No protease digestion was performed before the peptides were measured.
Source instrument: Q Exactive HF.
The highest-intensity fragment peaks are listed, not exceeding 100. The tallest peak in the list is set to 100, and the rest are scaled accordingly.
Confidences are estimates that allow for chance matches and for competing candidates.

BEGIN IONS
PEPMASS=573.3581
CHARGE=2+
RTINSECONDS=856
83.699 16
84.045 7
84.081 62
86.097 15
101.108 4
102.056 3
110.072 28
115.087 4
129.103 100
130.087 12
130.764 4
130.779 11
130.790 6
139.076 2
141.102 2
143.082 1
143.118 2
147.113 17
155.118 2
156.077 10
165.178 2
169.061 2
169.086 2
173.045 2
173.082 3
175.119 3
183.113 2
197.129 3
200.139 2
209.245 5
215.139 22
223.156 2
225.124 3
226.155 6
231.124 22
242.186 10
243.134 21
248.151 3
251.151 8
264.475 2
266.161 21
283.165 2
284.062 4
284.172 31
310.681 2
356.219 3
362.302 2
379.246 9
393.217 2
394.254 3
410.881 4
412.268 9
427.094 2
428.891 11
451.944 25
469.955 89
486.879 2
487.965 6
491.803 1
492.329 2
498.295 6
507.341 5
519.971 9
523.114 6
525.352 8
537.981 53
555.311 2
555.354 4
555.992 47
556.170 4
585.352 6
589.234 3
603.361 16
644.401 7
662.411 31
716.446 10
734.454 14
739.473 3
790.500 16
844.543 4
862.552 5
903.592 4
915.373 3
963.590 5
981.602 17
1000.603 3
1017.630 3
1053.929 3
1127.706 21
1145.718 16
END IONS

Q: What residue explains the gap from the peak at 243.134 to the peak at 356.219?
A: The gap amounts to 113.085; the matching residue is leucine or isoleucine (L/I) at residue mass 113.084.

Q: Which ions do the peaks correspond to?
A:
- y1, 147.11
- y2, 284.17
- y3, 412.27
- y4, 525.35
- y5, 662.41
- y6, 790.50
- y7, 903.59
- b2, 243.13
- b3, 356.22
- b6, 734.45
- b7, 862.55
- y1-H2O, 129.10
- y1-NH3, 130.09
- y2-H2O, 266.16
- y3-H2O, 394.25
- y4-H2O, 507.34
- b2-H2O, 225.12
- b5-H2O, 603.36
- b6-H2O, 716.45
- b7-H2O, 844.54
- b8-H2O, 981.60
- a1, 102.06
- a2, 215.14
- prec, 1145.72
- internal LKH, 379.25
- internal LLKH, 492.33
- imm(E-H2O), 84.05
- imm(K-NH3), 84.08
- imm(L/I), 86.10
- imm(K), 101.11
- imm(H), 110.07

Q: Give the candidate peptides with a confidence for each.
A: ELLKHIKHK [0.90]

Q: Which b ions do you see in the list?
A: b2, b3, b6 and b7.

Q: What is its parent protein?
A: Superkiller complex protein 3 (SKIC3, Q6PGP7), residues 1147 to 1155.

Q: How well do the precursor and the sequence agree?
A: The deviation from the calculated m/z of 573.3613 is -5.6 ppm.